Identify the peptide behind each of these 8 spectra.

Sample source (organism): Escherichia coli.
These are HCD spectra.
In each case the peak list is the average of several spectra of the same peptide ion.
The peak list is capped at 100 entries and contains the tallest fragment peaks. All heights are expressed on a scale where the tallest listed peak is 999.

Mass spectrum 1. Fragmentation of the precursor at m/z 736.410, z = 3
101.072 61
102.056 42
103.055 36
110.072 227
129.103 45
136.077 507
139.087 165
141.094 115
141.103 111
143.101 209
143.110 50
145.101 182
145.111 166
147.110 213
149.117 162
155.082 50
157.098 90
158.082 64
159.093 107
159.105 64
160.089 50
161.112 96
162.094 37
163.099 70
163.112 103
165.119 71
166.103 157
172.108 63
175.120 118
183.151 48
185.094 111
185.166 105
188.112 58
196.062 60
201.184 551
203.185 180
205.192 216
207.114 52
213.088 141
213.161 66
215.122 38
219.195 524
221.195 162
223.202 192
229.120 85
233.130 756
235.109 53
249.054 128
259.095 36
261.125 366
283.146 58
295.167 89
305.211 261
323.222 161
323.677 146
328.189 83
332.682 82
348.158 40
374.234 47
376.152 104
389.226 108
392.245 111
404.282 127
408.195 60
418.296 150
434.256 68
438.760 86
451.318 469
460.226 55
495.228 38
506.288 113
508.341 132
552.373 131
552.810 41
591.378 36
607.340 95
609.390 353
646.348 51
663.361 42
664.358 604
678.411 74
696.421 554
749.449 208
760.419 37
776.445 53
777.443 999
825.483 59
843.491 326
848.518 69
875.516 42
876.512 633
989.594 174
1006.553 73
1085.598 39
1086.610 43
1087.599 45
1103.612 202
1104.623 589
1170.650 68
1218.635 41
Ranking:
1. (itraq8)-SNTGLVIDPYFSGTK(itraq8)	0.99
PTMs: an iTRAQ 8-plex tag on the N-terminus and an iTRAQ 8-plex tag on K15 | Formula: C86[13C]14H159N23[15N]2O30 | Protein's organism: Escherichia coli | Stretches of unproven order: none
Identified fragments: 136.077 Y immonium, 185.094 internal DP-CO, 185.166 internal LV-CO, 207.114 internal FS-CO, 213.088 internal DP, 213.161 internal LV, 229.120 internal ID, 233.130 internal PY-CO, 235.109 internal FS, 261.125 internal PY, 305.211 cleaved tag, 328.189 internal VID, 376.152 internal DPY, 392.245 b1, 408.195 internal PYF, 451.318 y1, 495.228 internal PYFS, 506.288 b2, 552.373 y2, 591.378 y3-H2O, 607.340 b3, 609.390 y3, 646.348 b4-H2O, 664.358 b4, 678.411 y4-H2O, 696.421 y4, 749.449 a5, 760.419 b5-NH3, 777.443 b5, 825.483 y5-H2O, 843.491 y5, 848.518 a6, 876.512 b6, 989.594 b7, 1006.553 y6, 1085.598 y7-H2O, 1086.610 b8-H2O, 1087.599 b8-NH3, 1103.612 y7, 1104.623 b8, 1218.635 y8

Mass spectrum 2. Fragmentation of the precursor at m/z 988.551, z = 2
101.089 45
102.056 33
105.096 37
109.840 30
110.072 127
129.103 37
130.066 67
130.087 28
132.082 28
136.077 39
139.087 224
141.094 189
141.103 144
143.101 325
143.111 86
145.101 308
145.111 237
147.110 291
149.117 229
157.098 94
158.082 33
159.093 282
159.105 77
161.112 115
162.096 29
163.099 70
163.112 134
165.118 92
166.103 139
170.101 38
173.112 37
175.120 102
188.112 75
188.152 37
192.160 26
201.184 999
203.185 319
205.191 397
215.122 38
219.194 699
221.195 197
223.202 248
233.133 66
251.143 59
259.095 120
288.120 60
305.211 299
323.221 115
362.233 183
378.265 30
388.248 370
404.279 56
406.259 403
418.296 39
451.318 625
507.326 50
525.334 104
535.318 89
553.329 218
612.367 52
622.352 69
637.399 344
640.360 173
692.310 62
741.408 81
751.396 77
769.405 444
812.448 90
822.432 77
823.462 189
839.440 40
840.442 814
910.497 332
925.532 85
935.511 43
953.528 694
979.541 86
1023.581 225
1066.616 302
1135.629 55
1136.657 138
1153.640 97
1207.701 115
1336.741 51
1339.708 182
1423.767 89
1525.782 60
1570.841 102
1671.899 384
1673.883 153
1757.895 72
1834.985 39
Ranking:
1. (itraq8)-TFSEAIISGEWK(itraq8)	0.99
PTMs: an iTRAQ 8-plex tag on the N-terminus and an iTRAQ 8-plex tag on K12 | Formula: C77[13C]14H142N20[15N]2O26 | Protein's organism: Escherichia coli | Stretches of unproven order: G9-E10
Identified fragments: 102.056 E immonium, 159.093 W immonium, 288.120 internal SEA, 305.211 cleaved tag, 378.265 a1, 406.259 b1, 451.318 y1, 525.334 a2, 535.318 b2-H2O, 553.329 b2, 612.367 a3, 622.352 b3-H2O, 637.399 y2, 640.360 b3, 741.408 a4, 751.396 b4-H2O, 769.405 b4, 812.448 a5, 822.432 b5-H2O, 823.462 y4, 840.442 b5, 910.497 y5, 925.532 a6, 935.511 b6-H2O, 953.528 b6, 979.541 parent-H2O 2+, 1023.581 y6, 1066.616 b7, 1135.629 b8-H2O, 1136.657 y7, 1153.640 b8, 1207.701 y8, 1336.741 y9, 1339.708 b10, 1423.767 y10, 1525.782 b11, 1570.841 y11

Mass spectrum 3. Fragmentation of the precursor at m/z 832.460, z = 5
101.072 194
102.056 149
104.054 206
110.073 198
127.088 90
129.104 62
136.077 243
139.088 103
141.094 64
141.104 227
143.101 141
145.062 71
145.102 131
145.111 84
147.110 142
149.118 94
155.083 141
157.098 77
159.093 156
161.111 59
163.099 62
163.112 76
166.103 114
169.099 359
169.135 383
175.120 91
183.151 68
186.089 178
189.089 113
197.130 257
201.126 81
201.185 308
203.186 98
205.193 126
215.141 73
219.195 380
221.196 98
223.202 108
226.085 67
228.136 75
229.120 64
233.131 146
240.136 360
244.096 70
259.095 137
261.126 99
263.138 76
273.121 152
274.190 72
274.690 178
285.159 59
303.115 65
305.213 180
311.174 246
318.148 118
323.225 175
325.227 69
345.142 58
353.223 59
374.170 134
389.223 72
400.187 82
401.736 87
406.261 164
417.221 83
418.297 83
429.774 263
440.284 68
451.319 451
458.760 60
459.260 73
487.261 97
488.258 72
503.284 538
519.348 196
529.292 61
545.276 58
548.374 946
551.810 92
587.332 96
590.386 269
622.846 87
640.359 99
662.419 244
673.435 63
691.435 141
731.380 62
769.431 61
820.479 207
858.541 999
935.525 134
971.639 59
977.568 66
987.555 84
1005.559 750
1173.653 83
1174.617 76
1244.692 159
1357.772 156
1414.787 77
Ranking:
1. (itraq8)-TIATENAPAAIGPYVQGVDLGNMIITSGQIPVNPK(itraq8)	0.90
PTMs: an iTRAQ 8-plex tag on the N-terminus and an iTRAQ 8-plex tag on K35 | Formula: C171[13C]14H305N47[15N]2O56S | Protein's organism: Escherichia coli | Stretches of unproven order: N6-A7, P8-A9, P13-I30, P31-V32
Identified fragments: 101.072 Q immonium, 102.056 E immonium, 104.054 M immonium, 136.077 Y immonium, 240.136 internal APA, 273.121 internal SGQ, 274.690 y2 2+, 285.159 internal VQG, 303.115 internal GNM, 305.213 cleaved tag, 311.174 internal PVN, 318.148 internal GPY, 345.142 internal TEN, 353.223 internal PAAI, 374.170 internal TSGQ, 400.187 internal QGVD, 406.261 b1, 417.221 internal GPYV, 429.774 y5 2+, 451.319 y1, 459.260 internal MIIT, 488.258 internal PYVQ, 519.348 b2, 545.276 internal PYVQG, 548.374 y2, 590.386 b3, 662.419 y3, 691.435 b4, 820.479 b5, 858.541 y5, 977.568 a7, 987.555 b7-H2O, 1005.559 b7, 1173.653 b9, 1244.692 b10, 1357.772 b11, 1414.787 b12

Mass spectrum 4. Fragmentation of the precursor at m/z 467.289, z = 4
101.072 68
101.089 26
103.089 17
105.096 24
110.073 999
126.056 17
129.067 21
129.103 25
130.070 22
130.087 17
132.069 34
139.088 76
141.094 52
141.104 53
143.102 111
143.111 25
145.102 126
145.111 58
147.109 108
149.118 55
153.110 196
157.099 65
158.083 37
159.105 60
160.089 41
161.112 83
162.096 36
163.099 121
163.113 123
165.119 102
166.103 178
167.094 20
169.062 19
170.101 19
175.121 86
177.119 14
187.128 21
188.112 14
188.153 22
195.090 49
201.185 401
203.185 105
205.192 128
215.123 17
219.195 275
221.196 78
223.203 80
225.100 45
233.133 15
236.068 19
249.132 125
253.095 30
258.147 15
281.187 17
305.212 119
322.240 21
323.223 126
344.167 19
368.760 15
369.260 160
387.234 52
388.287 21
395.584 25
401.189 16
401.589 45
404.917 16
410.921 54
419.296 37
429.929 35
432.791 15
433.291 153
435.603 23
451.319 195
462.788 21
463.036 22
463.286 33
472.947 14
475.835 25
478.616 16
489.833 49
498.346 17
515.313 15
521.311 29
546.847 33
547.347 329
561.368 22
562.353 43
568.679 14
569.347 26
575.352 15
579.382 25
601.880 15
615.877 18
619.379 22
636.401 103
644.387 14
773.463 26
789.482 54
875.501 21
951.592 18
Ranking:
1. (itraq8)-K(itraq8)QLDHGQK(itraq8)	0.99
PTMs: an iTRAQ 8-plex tag on the N-terminus, an iTRAQ 8-plex tag on K1 and an iTRAQ 8-plex tag on K8 | Formula: C61[13C]21H140N23[15N]3O22 | Protein's organism: Escherichia coli | Stretches of unproven order: none
Identified fragments: 101.072 Q immonium, 110.073 H immonium, 305.212 cleaved tag, 369.260 b1 2+, 387.234 y4 2+, 410.921 b5 3+, 429.929 b6 3+, 433.291 b2 2+, 451.319 y1, 462.788 parent-H2O 4+, 463.036 parent-NH3 4+, 463.286 parent-NH3 4+ isotope, 489.833 b3 2+, 547.347 b4 2+, 561.368 y2-H2O, 562.353 y2-NH3, 579.382 y2, 615.877 b5 2+, 619.379 y3-NH3, 636.401 y3, 644.387 b6 2+, 773.463 y4

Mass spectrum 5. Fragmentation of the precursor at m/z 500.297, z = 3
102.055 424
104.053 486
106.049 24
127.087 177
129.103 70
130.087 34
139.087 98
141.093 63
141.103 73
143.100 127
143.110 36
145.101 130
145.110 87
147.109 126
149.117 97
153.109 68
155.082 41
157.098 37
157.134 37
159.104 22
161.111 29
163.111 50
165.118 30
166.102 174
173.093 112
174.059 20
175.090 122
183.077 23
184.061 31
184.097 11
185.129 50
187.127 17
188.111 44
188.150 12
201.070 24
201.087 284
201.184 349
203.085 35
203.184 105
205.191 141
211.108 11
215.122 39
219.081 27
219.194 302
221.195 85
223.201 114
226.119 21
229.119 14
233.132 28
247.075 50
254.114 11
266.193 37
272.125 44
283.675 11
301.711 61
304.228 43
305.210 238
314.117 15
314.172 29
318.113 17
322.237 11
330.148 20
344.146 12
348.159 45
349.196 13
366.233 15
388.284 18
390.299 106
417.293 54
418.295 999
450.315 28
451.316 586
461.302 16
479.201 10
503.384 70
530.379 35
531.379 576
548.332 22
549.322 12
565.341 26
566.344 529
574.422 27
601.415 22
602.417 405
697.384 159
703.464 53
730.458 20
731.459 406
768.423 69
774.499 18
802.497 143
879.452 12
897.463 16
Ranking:
1. (itraq8)-LIAEAMDK(itraq8)	0.99
PTMs: an iTRAQ 8-plex tag on the N-terminus and an iTRAQ 8-plex tag on K8 | Formula: C52[13C]14H115N15[15N]2O19S | Protein's organism: Escherichia coli | Stretches of unproven order: none
Identified fragments: 102.055 E immonium, 104.053 M immonium, 157.134 internal IA-CO, 173.093 internal AE-CO, 175.090 internal AM-CO, 183.077 internal AE-H2O, 185.129 internal IA, 201.087 internal AE, 203.085 internal AM, 219.081 internal MD-CO, 247.075 internal MD, 254.114 internal AEA-H2O, 272.125 internal AEA, 283.675 y2 2+, 305.210 cleaved tag, 314.172 internal IAE, 318.113 internal AMD, 349.196 y3 2+, 390.299 a1, 418.295 b1, 451.316 y1, 503.384 a2, 531.379 b2, 548.332 y2-H2O, 549.322 y2-NH3, 566.344 y2, 574.422 a3, 602.417 b3, 697.384 y3, 703.464 a4, 731.459 b4, 768.423 y4, 774.499 a5, 802.497 b5, 879.452 y5-H2O, 897.463 y5

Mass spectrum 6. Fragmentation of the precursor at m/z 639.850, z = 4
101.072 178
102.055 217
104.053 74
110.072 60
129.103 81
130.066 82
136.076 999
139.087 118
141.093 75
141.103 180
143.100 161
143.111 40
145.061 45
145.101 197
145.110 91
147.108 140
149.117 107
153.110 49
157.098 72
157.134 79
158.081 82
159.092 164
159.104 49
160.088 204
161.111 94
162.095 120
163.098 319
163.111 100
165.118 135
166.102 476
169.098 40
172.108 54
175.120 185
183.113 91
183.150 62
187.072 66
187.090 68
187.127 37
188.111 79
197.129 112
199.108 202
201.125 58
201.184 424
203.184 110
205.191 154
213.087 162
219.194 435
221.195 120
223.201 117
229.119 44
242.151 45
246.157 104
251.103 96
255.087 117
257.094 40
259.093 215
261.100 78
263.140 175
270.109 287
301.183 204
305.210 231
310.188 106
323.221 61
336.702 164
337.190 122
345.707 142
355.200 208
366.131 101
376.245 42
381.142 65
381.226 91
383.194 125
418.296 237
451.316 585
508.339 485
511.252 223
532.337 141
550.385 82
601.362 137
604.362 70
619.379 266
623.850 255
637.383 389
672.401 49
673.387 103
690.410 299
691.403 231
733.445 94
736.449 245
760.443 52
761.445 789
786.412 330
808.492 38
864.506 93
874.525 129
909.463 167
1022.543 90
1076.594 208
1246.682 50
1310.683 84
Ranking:
1. (itraq8)-LNSAAISDYAPN(deam)GLQVEGK(itraq8)	0.99
PTMs: an iTRAQ 8-plex tag on the N-terminus, deamidation on N12 and an iTRAQ 8-plex tag on K19 | Formula: C98[13C]14H182N28[15N]2O37 | Protein's organism: Escherichia coli | Stretches of unproven order: S7-D8, Y9-A10, P11-L14
Identified fragments: 101.072 Q immonium, 102.055 E immonium, 136.076 Y immonium, 246.157 y2-NH3 2+, 270.109 internal PN(deam)G, 305.210 cleaved tag, 310.188 y3-H2O 2+, 366.131 internal SDY, 383.194 internal PN(deam)GL, 418.296 b1, 451.316 y1, 508.339 y2, 511.252 internal PN(deam)GLQ, 532.337 b2, 601.362 b3-H2O, 619.379 b3, 623.850 y9 2+, 637.383 y3, 672.401 b4-H2O, 673.387 b4-NH3, 690.410 b4, 691.403 b4 isotope, 733.445 a5, 736.449 y4, 761.445 b5, 864.506 y5, 874.525 b6, 1076.594 b8, 1246.682 y9, 1310.683 b10

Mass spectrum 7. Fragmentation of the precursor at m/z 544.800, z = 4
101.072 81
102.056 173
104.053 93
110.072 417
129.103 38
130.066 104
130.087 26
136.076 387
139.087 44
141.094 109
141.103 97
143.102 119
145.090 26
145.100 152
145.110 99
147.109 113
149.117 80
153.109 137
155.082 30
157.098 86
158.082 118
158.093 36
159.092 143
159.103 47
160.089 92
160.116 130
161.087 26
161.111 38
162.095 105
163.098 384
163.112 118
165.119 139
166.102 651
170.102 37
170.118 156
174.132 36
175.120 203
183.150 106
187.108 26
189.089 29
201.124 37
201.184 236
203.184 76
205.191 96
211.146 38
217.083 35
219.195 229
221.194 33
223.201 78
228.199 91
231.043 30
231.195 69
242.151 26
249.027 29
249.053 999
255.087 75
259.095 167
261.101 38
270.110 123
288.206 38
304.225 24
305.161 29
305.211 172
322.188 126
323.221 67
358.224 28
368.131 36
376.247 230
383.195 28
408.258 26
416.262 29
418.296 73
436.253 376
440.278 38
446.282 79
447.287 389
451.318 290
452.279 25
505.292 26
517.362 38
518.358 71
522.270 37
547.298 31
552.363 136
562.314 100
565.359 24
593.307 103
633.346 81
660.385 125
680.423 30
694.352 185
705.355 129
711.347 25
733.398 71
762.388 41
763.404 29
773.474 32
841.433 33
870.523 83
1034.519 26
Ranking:
1. (itraq8)-MPGDLSEYSVIQTK(itraq8)	0.90
PTMs: an iTRAQ 8-plex tag on the N-terminus and an iTRAQ 8-plex tag on K14 | Formula: C82[13C]14H158N22[15N]2O30S | Protein's organism: Escherichia coli | Stretches of unproven order: P2-D4, L5-E7, Y8-I11
Identified fragments: 101.072 Q immonium, 102.056 E immonium, 104.053 M immonium, 136.076 Y immonium, 305.211 cleaved tag, 408.258 a1, 436.253 b1, 451.318 y1, 552.363 y2, 680.423 y3, 705.355 b4, 1034.519 b7

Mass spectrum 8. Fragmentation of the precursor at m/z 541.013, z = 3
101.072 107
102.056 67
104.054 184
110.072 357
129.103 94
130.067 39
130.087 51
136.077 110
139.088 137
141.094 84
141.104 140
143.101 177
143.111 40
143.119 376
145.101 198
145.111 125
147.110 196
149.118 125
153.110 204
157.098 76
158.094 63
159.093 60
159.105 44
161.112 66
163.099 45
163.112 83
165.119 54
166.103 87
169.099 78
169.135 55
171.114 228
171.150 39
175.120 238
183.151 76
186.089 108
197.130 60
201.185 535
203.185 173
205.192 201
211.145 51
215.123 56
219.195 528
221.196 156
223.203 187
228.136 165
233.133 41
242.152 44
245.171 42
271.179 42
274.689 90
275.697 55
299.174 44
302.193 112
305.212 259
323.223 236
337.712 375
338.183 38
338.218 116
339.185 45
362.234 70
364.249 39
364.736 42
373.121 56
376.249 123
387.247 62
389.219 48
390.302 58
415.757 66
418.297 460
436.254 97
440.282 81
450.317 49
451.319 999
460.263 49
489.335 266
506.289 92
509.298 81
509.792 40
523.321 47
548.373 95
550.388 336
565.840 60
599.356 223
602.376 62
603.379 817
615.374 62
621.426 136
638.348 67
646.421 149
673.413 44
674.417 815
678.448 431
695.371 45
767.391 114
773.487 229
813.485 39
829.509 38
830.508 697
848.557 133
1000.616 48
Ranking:
1. (itraq8)-LANAVGIGAVK(itraq8)	0.99
PTMs: an iTRAQ 8-plex tag on the N-terminus and an iTRAQ 8-plex tag on K11 | Formula: C59[13C]14H129N19[15N]2O19 | Protein's organism: Escherichia coli | Stretches of unproven order: none
Identified fragments: 228.136 internal AVG, 242.152 internal IGA, 275.697 y2 2+, 299.174 internal GIGA, 305.212 cleaved tag, 390.302 a1, 418.297 b1, 451.319 y1, 489.335 b2, 550.388 y2, 602.376 y10 2+, 603.379 b3, 621.426 y3, 646.421 a4, 674.417 b4, 678.448 y4, 773.487 b5, 813.485 b6-NH3, 830.508 b6, 848.557 y6, 1000.616 b8